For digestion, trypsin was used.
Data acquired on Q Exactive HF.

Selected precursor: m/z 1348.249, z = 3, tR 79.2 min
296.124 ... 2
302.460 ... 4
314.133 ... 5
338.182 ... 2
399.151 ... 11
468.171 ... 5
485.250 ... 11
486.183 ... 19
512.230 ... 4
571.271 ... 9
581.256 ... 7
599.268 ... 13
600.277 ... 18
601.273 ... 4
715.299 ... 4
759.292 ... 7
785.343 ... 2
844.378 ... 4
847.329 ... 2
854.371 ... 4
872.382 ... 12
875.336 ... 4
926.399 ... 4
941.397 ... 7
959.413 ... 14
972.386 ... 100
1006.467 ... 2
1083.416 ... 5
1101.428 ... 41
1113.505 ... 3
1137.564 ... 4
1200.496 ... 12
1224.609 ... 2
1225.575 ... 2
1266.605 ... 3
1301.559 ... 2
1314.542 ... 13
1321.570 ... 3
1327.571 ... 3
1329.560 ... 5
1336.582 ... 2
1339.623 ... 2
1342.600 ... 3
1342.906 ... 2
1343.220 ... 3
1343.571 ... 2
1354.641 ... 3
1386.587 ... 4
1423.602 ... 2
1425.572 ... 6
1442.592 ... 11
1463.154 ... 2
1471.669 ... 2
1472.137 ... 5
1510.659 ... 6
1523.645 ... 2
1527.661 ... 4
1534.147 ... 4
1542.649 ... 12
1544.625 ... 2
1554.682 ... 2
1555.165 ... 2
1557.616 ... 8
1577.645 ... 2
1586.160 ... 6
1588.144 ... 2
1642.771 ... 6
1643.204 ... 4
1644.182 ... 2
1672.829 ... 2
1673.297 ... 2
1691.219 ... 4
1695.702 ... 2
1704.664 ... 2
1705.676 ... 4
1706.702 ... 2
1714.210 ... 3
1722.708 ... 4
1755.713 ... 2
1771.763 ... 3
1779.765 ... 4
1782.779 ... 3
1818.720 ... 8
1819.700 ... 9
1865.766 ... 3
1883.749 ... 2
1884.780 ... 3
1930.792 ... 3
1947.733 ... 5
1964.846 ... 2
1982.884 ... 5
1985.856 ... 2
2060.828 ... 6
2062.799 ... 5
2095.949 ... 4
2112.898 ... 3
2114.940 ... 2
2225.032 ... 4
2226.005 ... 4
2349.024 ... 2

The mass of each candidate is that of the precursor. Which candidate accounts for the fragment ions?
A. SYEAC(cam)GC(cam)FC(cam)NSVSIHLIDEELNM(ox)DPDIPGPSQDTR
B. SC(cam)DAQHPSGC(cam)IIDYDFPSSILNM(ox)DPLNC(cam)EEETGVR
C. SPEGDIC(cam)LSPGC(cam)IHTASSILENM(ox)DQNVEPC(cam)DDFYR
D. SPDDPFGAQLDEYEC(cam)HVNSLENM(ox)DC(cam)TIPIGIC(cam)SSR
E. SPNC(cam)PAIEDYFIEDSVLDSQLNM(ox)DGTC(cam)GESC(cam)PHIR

C: SPEGDIC(cam)LSPGC(cam)IHTASSILENM(ox)DQNVEPC(cam)DDFYR. Count the b and y ions that match: 0 for A, 1 for B, 33 for C, 1 for D and 0 for E.

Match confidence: 99%
Identified fragments:
* 972.39 = y7
* 1101.43 = y8
* 486.18 = b5
* 600.28 = y4
* 959.41 = b9
* 599.27 = b6
* 1314.54 = y10
* 1542.65 = y26²⁺
* 872.38 = b8
* 1200.50 = y9
* 485.25 = y3
* 1442.59 = y11
* 399.15 = int PEGD
* 571.27 = a6
* 1818.72 = y14
* 1557.62 = y12
* 941.40 = b9-H2O
* 581.26 = b6-H2O
* 759.29 = b7
* 2060.83 = y16
* 1425.57 = y11-NH3
* 1510.66 = y26-CH4SO²⁺
* 1586.16 = y27²⁺
* 1947.73 = y15
* 314.13 = b3
* 1083.42 = y8-H2O
* 1982.88 = b19
* 468.17 = b5-H2O
* 1534.15 = y26-NH3²⁺
* 2225.03 = b21
* 875.34 = y6
* 2095.95 = b20
* 715.30 = y5
* 1722.71 = y29²⁺
* 1386.59 = b13
* 854.37 = b8-H2O
* 1527.66 = b28-NH3²⁺
* 512.23 = int C(cam)IHT
* 926.40 = b18-H2O²⁺
* 1779.77 = b32²⁺
* 1705.68 = y13 13C
* 1113.51 = b11
* 1714.21 = y29-NH3²⁺
* 1782.78 = b17
* 1577.65 = y27-NH3²⁺
* 1883.75 = y15-CH4SO
* 1704.66 = y13
* 1471.67 = b27²⁺
* 1463.15 = b27-NH3²⁺
* 1523.65 = b14
* 296.12 = b3-H2O
* 1964.85 = b19-H2O
* 338.18 = y2